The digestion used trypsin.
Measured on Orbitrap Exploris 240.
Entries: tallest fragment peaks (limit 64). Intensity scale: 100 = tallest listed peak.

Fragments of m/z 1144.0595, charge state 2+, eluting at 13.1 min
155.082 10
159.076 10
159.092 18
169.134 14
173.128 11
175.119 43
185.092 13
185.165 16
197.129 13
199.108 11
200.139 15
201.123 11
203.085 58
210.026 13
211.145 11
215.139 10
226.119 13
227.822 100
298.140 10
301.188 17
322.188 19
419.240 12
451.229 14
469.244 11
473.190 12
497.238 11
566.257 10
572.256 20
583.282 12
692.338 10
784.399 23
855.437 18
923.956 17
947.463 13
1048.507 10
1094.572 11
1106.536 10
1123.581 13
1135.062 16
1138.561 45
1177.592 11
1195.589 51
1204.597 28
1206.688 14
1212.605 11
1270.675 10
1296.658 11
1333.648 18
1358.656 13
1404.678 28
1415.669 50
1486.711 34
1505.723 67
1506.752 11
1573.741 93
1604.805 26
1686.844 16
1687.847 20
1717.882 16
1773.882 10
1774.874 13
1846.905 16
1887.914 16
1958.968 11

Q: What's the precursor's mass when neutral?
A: 2286.104 Da, which is the difference m/z − 1.00728 multiplied by 2.

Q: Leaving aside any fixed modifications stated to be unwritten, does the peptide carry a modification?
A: The answer is no.

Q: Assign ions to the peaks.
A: 1573.74 y14; 1195.59 y10; 1415.67 y12; 1138.56 y9; 175.12 y1; 1486.71 y13; 784.40 y6; 1687.85 y15 iso1; 322.19 y2; 159.09 Imm-W; 855.44 y7; 1686.84 y15; 1135.06 precursor-H2O++; 1887.91 y17; 451.23 y3; 1774.87 y16 iso1; 1358.66 y11; 583.28 b7-H2O; 497.24 b6-NH3; 1177.59 y10-H2O; 173.13 int SI-CO; 201.12 int SI; 1773.88 y16; 155.08 int GP; 159.08 b2; 1106.54 y21-H2O++

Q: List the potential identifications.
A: GTGIANSISAGYGPWAGYIEFR
Confidence: 0.99

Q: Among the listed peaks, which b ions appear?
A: b2.

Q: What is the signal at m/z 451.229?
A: m/z 451.229 = y3; the last 3 residues (EFR), charge 1+.

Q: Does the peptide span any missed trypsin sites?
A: No missed sites.

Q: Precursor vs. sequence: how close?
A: Against the calculated m/z of 1144.0607, the error is -1.1 ppm.